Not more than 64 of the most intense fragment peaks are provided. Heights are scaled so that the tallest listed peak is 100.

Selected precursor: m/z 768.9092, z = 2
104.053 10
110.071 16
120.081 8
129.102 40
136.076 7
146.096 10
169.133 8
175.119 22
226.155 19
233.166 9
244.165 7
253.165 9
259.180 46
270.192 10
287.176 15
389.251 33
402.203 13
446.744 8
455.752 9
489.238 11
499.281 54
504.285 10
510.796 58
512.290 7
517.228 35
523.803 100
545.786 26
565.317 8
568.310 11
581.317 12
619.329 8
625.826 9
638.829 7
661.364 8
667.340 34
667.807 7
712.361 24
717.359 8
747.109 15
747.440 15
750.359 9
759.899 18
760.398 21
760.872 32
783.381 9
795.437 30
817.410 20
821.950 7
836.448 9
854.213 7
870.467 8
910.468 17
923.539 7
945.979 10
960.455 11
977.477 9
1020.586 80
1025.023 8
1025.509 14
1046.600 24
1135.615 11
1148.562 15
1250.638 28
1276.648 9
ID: (+26.02)-LFDDPKKYDLTR
Estimated confidence: possible
Marked peaks:
175.119 y1
389.251 y3
504.285 y4
667.340 y5
795.437 y6
923.539 y7
1020.586 y8
510.796 y8^2
1135.615 y9
568.310 y9^2
1250.638 y10
625.826 y10^2
287.176 b2
402.203 b3
517.228 b4
870.467 b7
1148.562 b9
259.180 a2
489.238 a4
759.899 p-H2O^2
760.398 p-NH3^2
226.155 int PK
120.081 F immonium
136.076 Y immonium

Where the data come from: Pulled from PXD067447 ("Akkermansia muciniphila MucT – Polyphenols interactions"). The sample was obtained from Akkermansia muciniphila ATCC BAA-835. Sample details: strain: MucT (ATCC BAA-835); material: cells; medium: basal medium; treatment: vehicle control; time: 12 h. Proteins were cut into peptides with trypsin. Acquired on Orbitrap Exploris 480 with HCD.